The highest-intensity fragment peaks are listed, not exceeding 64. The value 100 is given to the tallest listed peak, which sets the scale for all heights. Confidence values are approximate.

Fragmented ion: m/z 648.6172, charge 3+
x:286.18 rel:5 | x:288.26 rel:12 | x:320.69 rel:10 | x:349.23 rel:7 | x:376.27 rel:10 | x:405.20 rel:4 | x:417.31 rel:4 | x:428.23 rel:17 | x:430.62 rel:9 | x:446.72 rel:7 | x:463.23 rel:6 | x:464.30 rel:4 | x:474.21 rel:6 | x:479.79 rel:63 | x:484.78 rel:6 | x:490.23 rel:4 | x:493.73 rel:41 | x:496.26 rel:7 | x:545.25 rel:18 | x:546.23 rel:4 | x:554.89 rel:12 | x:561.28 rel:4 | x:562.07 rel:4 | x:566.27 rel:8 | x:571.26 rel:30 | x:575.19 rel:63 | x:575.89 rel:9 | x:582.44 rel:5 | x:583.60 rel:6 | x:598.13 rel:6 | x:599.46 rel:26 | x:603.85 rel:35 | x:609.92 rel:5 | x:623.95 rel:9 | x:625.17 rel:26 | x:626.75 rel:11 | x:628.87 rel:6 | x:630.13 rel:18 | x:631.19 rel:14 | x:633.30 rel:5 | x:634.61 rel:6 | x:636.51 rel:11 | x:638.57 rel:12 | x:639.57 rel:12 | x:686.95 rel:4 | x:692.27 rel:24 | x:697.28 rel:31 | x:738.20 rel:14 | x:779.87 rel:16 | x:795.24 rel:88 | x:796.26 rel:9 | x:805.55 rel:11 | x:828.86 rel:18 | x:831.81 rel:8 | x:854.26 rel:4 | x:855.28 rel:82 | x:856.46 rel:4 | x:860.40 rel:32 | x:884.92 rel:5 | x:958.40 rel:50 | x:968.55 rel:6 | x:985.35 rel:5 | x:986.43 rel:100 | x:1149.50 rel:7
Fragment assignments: y2 288.26 | y3 417.31 | y4 474.21 | y5 571.26 | y5^2 286.18 | y6 738.20 | y7 795.24 | y8 958.40 | y8^2 479.79 | y9^2 545.25 | y10^2 626.75 | b4 692.27 | b5 855.28 | b5^2 428.23 | b6 986.43 | b6^2 493.73 | b7 1149.50 | b7^2 575.19 | b8^2 603.85 | b12^2 828.86 | y6-H3PO4^2 320.69 | y7-H3PO4^2 349.23 | y8-H3PO4^2 430.62 | y9-H3PO4^2 496.26 | b7-H2O^2 566.27 | b9-H3PO4^2 638.57 | b10-H3PO4^2 686.95 | b12-H3PO4^2 779.87 | y7 M+1 796.26 | b5 M+1 856.46
Possible peptides:
1. [TMT6plex]-SYPDYMYGS[Phospho]PGELR [very strong]
Molecular formula: C81[13C]4H124N18[15N]O29PS | Precursor mass error: -4.0 ppm | Share of listed intensity explained: 70% | Backbone bonds with an ion: 9 of 13 | Source protein: Homeobox protein Hox-C9 (HOXC9, P31274) | Taxon: Homo sapiens | Order not shown by the fragments: S1-D4, L13-R14

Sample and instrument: The sample comes from Homo sapiens. Recorded for this sample: strain: HEK293T; material: cells; extract: phosphopeptide enrichment (Fe-NTA); fraction: 4. Protease: trypsin. Mass spectrometer Orbitrap Fusion Lumos, fragmentation CID. Fragment m/z values are accurate only to about 0.5.